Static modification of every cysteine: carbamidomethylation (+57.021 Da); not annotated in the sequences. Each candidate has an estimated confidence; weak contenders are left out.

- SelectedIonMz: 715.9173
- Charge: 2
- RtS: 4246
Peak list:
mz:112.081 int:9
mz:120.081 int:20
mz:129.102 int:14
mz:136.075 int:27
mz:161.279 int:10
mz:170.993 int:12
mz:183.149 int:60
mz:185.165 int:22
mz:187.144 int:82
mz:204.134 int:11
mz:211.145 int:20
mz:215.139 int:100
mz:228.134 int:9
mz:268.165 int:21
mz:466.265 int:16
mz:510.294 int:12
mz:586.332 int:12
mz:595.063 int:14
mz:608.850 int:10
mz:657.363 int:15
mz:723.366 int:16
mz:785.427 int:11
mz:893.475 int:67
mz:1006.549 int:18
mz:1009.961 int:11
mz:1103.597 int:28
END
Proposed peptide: TLLPIGIEQYGVK
Assignment confidence: 99%
Modifications: none
Chemical formula: C67H111N15O19
Theoretical neutral mass: 1429.8181 Da
Precursor mass error: +1.4 ppm
Bonds covered: 5 of 12
Residues the ladder does not order: T1-L2, L3-P4, G6-I7, E8-Q9, Y10-K13
Explained peaks:
  466.265 y4+
  723.366 y6+
  893.475 y8+
  1006.549 y9+
  608.850 y11++
  215.139 b2+
  129.102 y1-H2O+
  187.144 a2+
  183.149 internal LP-CO
  211.145 internal LP
  268.165 internal PIG
  510.294 internal PIGIE
  136.075 imm Y

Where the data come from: Digested with trypsin. Note that the data were acquired on Q Exactive with HCD fragmentation.